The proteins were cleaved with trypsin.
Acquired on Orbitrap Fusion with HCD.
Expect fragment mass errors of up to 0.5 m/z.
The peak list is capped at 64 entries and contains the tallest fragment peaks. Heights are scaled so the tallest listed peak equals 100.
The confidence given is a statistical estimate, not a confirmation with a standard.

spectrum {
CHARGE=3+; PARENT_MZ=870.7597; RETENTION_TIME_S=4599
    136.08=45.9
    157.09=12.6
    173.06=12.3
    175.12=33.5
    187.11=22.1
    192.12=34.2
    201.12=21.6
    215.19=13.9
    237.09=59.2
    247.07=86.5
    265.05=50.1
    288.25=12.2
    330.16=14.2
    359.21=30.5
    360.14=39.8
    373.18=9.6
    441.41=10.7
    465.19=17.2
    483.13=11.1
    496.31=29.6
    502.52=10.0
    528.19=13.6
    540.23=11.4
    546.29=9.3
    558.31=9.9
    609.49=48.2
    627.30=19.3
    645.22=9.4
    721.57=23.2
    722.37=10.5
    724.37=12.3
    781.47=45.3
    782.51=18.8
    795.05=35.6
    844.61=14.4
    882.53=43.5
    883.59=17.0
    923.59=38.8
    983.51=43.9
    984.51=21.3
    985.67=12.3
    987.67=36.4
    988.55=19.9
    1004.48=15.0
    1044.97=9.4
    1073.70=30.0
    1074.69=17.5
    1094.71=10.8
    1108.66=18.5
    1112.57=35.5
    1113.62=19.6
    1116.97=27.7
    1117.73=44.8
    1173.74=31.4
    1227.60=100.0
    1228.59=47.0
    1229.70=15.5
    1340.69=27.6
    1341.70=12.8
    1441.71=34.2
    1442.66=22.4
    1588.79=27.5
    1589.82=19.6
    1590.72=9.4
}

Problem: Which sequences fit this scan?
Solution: YTLSGDGAGTVFTIDETTGDIHAIR (0.99)

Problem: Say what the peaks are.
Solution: 1227.60 y11, 247.07 b2-H2O, 237.09 a2, 265.05 b2, 609.49 y5, 1228.59 y11 iso1, 136.08 immonium Y, 781.47 y7, 983.51 y9, 882.53 y8, 360.14 b3-H2O, 923.59 y17^2, 987.67 y19^2, 795.05 y14^2, 1112.57 y10, 1441.71 y13, 175.12 y1, 1173.74 y23^2, 359.21 y3, 1073.70 y21^2, 496.31 y4, 1116.97 y22^2, 1340.69 y12, 1588.79 y14, 721.57 y13^2, 1442.66 y13 iso1, 984.51 y9 iso1, 1589.82 y14 iso1, 1113.62 y10 iso1, 782.51 y7 iso1, 465.19 b4, 883.59 y8 iso1, 1004.48 b11-H2O, 844.61 y15^2, 1341.70 y12 iso1, 157.09 y1-H2O, 724.37 y6, 288.25 y2, 1044.97 y20^2

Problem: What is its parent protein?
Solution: Cadherin-12 (Cdh12, Q5RJH3), residues 91 to 115.

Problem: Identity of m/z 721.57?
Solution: m/z 721.57: y13^2, the last 13 residues (TIDETTGDIHAIR), charge 2+.

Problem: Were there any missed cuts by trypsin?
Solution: There are none.